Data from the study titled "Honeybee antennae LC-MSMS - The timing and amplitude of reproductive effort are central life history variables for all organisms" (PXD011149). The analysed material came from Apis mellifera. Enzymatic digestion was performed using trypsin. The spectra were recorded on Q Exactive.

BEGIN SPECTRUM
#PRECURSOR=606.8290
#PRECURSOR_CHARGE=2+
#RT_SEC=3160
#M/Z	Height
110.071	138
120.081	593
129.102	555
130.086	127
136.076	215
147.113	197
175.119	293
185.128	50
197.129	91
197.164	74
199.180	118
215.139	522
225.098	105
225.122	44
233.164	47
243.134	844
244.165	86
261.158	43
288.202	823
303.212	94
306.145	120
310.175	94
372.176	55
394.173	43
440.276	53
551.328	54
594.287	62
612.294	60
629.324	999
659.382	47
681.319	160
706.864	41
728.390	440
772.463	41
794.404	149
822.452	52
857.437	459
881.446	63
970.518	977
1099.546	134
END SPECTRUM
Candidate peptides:
1. IEIEVPEDLR (confidence 0.99)
PTMs: none | Theoretical neutral mass: 1211.6398 Da | Bond coverage: 6 of 9 | Protein: Synaptic functional regulator FMR1 isoform X1 (410580, A0A7M7GVB9) | Protein positions: 129-138 | Organism: Apis mellifera | Stretches of unproven order: I1-E2, P6-D8
Assignments:
629.324	y5
970.518	y8
243.134	b2
288.202	y2
215.139	a2
857.437	y7
728.390	y6
175.119	y1
197.129	int VP
612.294	y5-NH3
372.176	int EIE
225.122	b2-H2O